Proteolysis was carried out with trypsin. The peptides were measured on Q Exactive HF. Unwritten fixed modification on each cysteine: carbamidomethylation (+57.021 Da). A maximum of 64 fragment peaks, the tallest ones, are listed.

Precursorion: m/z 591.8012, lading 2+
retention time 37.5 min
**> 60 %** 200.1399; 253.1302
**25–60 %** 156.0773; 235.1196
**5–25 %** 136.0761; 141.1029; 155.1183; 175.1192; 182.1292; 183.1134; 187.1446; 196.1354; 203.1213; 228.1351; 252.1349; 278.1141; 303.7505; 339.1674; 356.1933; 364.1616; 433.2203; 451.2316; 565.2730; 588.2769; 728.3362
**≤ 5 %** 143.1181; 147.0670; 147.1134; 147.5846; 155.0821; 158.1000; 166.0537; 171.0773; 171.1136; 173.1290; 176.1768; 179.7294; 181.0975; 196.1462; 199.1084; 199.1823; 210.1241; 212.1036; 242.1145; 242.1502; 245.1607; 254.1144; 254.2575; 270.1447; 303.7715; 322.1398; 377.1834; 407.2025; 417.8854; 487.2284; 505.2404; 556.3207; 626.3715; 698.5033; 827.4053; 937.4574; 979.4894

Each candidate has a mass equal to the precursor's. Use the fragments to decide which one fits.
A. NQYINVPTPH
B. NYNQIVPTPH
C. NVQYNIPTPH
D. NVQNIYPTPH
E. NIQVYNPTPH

Answer: E

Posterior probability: 99%
What each peak is:
m/z 200.14: a2
m/z 253.13: y2
m/z 235.12: y2-18
m/z 156.08: y1
m/z 228.14: b2
m/z 356.19: b3
m/z 136.08: immonium Y
m/z 451.23: y4
m/z 278.11: internal YN
m/z 433.22: y4-18
m/z 728.34: y6
m/z 565.27: y5
m/z 339.17: b3-17
m/z 505.24: internal QVYN
m/z 827.41: y7
m/z 210.12: b2-18
m/z 212.10: internal NP
m/z 242.15: internal IQ
m/z 199.11: internal PT
m/z 181.10: internal PT-18
m/z 937.46: y8-18
m/z 377.18: internal VYN
m/z 171.11: internal PT-28